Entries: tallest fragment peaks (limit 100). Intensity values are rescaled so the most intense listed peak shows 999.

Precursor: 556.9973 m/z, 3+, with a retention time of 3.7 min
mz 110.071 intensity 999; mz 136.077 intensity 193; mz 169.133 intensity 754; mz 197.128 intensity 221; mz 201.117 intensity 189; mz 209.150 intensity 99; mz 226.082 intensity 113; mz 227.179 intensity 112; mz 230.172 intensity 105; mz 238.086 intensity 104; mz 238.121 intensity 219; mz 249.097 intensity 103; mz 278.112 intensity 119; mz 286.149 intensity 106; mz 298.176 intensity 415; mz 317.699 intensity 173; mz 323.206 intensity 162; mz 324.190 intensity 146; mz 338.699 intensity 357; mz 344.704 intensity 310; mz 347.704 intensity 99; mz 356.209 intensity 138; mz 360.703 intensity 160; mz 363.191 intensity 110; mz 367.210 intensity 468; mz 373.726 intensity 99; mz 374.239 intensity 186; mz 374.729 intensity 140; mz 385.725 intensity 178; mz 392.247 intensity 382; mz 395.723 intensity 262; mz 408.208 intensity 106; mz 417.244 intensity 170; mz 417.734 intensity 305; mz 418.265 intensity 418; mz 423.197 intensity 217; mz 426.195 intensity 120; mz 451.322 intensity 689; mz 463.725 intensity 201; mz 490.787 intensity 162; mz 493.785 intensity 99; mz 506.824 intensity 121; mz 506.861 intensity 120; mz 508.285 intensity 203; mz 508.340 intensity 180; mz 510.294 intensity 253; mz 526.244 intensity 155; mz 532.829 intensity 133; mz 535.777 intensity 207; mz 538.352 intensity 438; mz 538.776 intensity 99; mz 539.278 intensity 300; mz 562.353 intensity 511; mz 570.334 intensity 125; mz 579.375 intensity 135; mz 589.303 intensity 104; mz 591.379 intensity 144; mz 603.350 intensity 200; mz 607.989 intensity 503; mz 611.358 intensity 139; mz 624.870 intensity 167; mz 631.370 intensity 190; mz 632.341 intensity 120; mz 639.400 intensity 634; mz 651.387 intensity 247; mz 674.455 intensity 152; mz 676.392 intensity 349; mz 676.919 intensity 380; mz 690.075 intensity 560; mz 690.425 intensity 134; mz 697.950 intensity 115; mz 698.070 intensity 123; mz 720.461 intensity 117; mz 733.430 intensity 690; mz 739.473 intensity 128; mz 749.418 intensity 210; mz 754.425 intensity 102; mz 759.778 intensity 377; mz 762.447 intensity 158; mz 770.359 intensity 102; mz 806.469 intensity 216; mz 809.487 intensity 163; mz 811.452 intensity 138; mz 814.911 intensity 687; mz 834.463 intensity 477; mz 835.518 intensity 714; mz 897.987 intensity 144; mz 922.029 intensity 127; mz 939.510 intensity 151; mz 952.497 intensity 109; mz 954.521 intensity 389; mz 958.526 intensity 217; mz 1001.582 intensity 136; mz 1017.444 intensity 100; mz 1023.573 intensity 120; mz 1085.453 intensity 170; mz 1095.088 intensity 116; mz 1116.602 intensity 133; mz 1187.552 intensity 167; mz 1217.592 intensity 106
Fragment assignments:
451.322: y1 +K[TMTpro]
538.352: y2 +S
639.400: y3 +T
835.518: y5 +PV
418.265: y5++
392.247: b1 +[TMTpro]-S
562.353: b3 +LG
676.392: b4 +N
834.463: b6 +GT
720.461: y4-H2O
806.469: a6
298.176: int. TPV
Possible peptides:
#1 [TMTpro]-SLGNGTPVTSK[TMTpro] (prob. 99%)
PTMs: a TMTpro tag on the N-terminus and a TMTpro tag on K11
Molecular formula: C60[13C]14H127N15[15N]4O23
Precursor mass error: -0.2 ppm
Matched intensity: 23%
Bond coverage: 7 of 10
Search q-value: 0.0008
Source protein: Endoplasmic reticulum metallopeptidase 1 (ERMP1, Q7Z2K6)
Species: Homo sapiens
Cleavage: one end was not made by the enzyme
Order not shown by the fragments: L2-G3, G5-T6, P7-V8

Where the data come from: This sample is of Homo sapiens origin. Conditions of this sample: run type: fraction series; material: spinal cord tissue; extract: high-pH reversed-phase peptide fraction; fraction: 05. Digestion enzyme: trypsin. Instrument = Orbitrap Astral; fragmentation = HCD.